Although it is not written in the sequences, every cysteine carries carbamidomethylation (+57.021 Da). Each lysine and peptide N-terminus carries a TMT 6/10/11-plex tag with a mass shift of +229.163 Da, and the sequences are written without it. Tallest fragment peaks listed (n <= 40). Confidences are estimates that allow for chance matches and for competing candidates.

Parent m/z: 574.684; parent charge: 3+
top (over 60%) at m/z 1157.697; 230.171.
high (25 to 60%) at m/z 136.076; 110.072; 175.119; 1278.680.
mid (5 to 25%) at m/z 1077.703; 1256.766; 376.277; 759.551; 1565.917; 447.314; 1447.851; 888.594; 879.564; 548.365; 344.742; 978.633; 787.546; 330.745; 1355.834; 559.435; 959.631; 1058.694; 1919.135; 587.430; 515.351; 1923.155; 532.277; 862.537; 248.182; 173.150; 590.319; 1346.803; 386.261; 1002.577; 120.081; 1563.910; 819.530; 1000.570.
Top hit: AAMSVTLTSVKR
P(correct): 0.90
Molecular formula: C69[13C]8H138N18[15N]2O21S | Bond coverage: 3 of 11 | Species: Homo sapiens | Neutral mass: 1721.030 Da | Residues the ladder does not order: A1-S4, V5-L7, T8-K11
Fragment assignments:
175.119  y1
230.171  whole tag
515.351  y2-17
590.319  b4
819.530  y5

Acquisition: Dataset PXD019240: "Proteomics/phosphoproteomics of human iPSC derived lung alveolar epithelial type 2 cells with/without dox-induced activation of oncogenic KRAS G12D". Sample: Homo sapiens. The sample: strain: iPSC line with NKX2-1 GFP and SFTPC tdTomato reporters; material: iPSC-derived alveolar epithelial type 2 cells; genotype: doxycycline-inducible KRAS G12D in AAVS1; extract: whole proteome; tmt mix: doxycycline vs vehicle. The protease used was trypsin. Spectrometer: Q Exactive HF-X. Peaks come from MaxQuant's processed lists, in which most multiply charged fragments are given as 1+.